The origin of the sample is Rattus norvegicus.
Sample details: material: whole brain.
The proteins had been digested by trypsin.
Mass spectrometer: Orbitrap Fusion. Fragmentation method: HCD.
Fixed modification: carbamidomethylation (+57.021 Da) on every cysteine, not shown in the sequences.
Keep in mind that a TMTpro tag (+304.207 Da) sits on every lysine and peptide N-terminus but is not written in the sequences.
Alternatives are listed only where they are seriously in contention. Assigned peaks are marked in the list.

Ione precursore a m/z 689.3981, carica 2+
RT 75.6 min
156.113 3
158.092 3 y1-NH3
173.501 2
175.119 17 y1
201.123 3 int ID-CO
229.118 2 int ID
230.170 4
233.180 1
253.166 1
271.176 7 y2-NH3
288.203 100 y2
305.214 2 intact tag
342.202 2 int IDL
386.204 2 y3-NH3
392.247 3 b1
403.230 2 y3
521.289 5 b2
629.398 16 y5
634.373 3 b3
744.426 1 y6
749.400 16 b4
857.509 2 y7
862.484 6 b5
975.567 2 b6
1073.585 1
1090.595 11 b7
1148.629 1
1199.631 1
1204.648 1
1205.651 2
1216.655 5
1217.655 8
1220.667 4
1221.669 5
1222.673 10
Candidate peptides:
* SEIDLLDIR [leaning]
* SELDLLDIR [doubtful]
Mass alone cannot separate the I and L versions.
Measured neutral mass: 1376.782 Da